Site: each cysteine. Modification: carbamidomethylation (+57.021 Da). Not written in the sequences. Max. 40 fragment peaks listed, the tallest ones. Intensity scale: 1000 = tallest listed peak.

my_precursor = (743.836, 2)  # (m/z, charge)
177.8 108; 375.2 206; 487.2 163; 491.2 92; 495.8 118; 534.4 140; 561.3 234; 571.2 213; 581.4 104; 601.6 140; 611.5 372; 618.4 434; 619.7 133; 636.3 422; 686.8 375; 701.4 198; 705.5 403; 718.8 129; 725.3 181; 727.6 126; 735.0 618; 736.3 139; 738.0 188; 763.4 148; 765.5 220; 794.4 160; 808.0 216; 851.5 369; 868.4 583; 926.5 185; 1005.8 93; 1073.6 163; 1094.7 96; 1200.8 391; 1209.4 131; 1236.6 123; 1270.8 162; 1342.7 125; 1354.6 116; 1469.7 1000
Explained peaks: y3 +NNK 375.2, y4 +W 561.3, y5 +G 618.4, y6 +S 705.5, y7 +Y 868.4, y10 +QGF 1200.8, y11^2+ +A 636.3, y12^2+ +T 686.8, b9 926.5, y12-H2O 1354.6, b7-NH3 765.5, b8-H2O or y7-NH3 851.5, prec-H2O^2+ 735.0
Candidate: NTAQGFYSGWNNK
Confidence: 99%
Alternative assignments: none close
Elemental formula: C66H91N19O21
Calculated mass: 1485.6637 Da
Bonds covered: 8 of 12
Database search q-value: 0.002
Protein: Penicillin acylase family protein (dnl_02670, A0A975GEB5)
Measured neutral mass: 1485.657 Da
Order not shown by the fragments: Q4-F6, N11-K13

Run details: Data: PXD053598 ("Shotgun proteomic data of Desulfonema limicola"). The sample comes from Desulfonema limicola str. Jadebusen. Recorded for this sample: strain: Jadebusen; material: cells; extract: whole-cell urea/thiourea lysate, tryptic in-solution digest (shotgun). Proteins were proteolysed with trypsin. Run on Bruker Daltonics amaZon series. Fragment tolerance: 0.5 m/z.